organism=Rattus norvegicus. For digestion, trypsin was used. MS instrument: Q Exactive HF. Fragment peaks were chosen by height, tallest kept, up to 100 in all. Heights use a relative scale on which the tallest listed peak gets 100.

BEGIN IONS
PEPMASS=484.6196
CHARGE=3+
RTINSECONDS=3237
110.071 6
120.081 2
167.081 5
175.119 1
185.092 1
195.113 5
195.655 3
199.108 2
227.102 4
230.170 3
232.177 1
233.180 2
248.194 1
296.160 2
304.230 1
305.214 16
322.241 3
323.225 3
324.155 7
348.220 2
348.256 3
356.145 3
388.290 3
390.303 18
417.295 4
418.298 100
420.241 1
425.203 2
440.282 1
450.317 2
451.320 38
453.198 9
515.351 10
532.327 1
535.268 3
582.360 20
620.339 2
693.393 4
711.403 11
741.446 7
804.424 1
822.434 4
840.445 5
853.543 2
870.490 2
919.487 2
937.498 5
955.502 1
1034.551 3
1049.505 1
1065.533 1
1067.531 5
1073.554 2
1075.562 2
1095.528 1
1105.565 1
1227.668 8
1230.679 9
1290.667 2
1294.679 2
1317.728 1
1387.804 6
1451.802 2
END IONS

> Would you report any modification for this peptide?
Yes, the peptide carries a TMTpro tag on the N-terminus and a TMTpro tag on K7.

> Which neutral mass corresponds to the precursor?
Neutral mass = 3 × (m/z − 1.00728) = 1450.837 Da.

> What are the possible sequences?
(tmtpro)-IPPEEMK(tmtpro) 0.99

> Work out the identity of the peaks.
418.30 b1; 451.32 y1; 582.36 y2; 390.30 a1; 305.21 intact tag; 711.40 y3; 515.35 b2; 453.20 internal-PPEE; 324.16 internal-PPE; 741.45 b4; 840.45 y4; 195.11 internal-PP; 937.50 y5; 693.39 y3-H2O; 822.43 y4-H2O; 227.10 internal-PE; 356.15 internal-PEE; 1034.55 y6; 870.49 b5; 919.49 y5-H2O; 199.11 internal-PE-CO

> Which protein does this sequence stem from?
Cytoplasmic dynein 1 light intermediate chain 1 (Dync1li1, Q9QXU8), residues 178 to 184.

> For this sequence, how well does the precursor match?
Since the calculated m/z is 484.6190, the error works out to +1.3 ppm.

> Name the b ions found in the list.
b1, b2, b4 and b5.